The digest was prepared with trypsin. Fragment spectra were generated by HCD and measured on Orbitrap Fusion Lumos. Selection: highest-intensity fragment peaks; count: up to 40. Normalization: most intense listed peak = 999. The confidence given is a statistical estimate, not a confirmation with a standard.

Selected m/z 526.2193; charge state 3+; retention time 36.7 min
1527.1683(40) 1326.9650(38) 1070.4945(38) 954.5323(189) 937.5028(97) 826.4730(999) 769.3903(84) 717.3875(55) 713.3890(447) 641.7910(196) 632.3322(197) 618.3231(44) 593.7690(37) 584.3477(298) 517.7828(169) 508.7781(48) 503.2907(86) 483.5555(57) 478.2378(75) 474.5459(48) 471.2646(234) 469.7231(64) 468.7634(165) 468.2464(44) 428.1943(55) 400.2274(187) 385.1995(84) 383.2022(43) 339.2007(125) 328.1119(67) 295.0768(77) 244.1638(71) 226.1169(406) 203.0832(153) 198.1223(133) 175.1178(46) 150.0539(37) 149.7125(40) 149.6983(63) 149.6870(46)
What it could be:
  M(+15.99)M(+15.99)PDDWHEQLSR (0.99)
PTMs: oxidation on M1 and oxidation on M2
Formula: C65H97N19O23S2
Monoisotopic mass: 1575.6446 Da
Explained intensity: 19%
Cleavages seen: 7 of 11
Observed mass: 1575.636 Da
What each peak is:
632.33,y5
641.79,y10++
503.29,y4
769.39,y6
385.20,y6++
295.08,b2
478.24,y7++
469.72,y7-NH3++
428.19,y10+++
175.12,y1
1070.49,y8